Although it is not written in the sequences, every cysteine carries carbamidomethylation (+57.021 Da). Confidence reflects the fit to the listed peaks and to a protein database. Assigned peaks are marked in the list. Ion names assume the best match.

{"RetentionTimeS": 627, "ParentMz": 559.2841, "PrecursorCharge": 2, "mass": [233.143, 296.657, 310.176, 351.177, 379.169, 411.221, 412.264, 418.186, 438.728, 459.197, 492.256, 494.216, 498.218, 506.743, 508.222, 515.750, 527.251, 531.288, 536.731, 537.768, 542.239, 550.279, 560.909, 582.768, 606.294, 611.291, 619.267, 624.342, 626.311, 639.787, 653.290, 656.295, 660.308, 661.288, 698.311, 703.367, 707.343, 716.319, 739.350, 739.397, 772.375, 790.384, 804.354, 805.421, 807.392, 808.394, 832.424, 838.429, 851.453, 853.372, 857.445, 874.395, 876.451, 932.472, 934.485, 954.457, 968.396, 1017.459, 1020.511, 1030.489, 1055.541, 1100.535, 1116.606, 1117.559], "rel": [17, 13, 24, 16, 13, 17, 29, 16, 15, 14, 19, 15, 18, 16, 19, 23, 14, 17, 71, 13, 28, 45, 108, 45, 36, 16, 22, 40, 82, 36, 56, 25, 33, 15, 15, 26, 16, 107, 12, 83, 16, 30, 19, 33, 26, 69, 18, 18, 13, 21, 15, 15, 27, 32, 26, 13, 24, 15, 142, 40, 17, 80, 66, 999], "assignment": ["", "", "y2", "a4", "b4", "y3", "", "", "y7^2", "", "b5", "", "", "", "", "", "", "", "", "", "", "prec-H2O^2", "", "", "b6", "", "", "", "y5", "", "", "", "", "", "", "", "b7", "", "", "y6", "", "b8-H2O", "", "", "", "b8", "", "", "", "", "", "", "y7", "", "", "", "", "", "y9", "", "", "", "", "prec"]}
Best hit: PSGHINTTYK, 99%
Calculated monoisotopic mass: 1116.5564 Da
Protein's organism: Akkermansia muciniphila
Neutral mass: 1116.554 Da
Termini: one end was not made by the enzyme
Stretches of unproven order: S2-G3, Y9-K10

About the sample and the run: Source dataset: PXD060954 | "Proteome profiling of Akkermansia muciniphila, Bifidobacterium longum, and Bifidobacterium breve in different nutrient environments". organism=Akkermansia muciniphila ATCC BAA-835. Sample details: strain: ATCC BAA-835; treatment: monoculture; medium: BHI base medium; material: cell pellet; time: 24 h. Digestion was done with trypsin. Acquired on timsTOF Pro.